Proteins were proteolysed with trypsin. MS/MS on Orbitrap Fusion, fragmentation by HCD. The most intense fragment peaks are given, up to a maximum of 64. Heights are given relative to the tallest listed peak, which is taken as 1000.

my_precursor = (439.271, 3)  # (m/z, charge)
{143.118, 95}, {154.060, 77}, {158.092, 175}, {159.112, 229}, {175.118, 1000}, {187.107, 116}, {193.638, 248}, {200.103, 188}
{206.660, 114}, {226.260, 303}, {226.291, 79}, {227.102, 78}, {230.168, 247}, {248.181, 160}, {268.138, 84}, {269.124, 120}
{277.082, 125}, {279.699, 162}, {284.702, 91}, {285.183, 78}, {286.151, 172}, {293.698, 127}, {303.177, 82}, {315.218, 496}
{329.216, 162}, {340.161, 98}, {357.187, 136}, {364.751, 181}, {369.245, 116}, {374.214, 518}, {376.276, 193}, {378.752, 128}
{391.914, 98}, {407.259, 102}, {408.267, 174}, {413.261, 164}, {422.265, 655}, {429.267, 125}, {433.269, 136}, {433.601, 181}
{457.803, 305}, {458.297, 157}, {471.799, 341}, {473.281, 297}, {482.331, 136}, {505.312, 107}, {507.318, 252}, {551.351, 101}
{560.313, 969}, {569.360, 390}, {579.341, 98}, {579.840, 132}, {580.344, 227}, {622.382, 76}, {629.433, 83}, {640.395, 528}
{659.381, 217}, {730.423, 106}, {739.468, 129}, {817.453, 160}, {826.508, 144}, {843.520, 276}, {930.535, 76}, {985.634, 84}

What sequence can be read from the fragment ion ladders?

Precursor m/z = 439.271, charge = 3+, neutral mass = 1314.791 Da.

The y series is read from the C-terminus and starts from water plus a proton (19.018):
y1 175.118: +156.100 = R
y2 303.177: +128.059 = Q
y3 374.214: +71.037 = A
y4 473.281: +99.067 = V
y5 560.313: +87.032 = S
y6 659.381: +99.068 = V
y7 730.423: +71.042 = A
y8 817.453: +87.030 = S
y9 930.535: +113.082 = L/I
Delta mass, final y ion to intact peptide (MH+): 385.26 = R with the terminal +229.16

Peptide: [+229.1629]-RISAVSVAQR | calculated mass: 1314.793 Da. Caveat: nothing in these steps tells L from I.

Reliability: 99%
Peak assignments:
175.12: y1
303.18: y2
374.21: y3
473.28: y4
560.31: y5
659.38: y6
730.42: y7
817.45: y8
930.54: y9
193.64: b1²⁺
293.70: b3²⁺
329.22: b4²⁺
378.75: b5²⁺
843.52: b6
422.27: b6²⁺
471.80: b7²⁺
507.32: b8²⁺
158.09: y1-NH3
286.15: y2-NH3
357.19: y3-NH3
482.33: b2-NH3
569.36: b3-NH3
285.18: b3-NH3²⁺
640.40: b4-NH3
739.47: b5-NH3
413.26: b6-H2O²⁺
433.27: prec-H2O³⁺
433.60: prec-NH3³⁺
159.11: internal VS-CO
187.11: internal VS
200.10: internal AQ
230.17: intact tag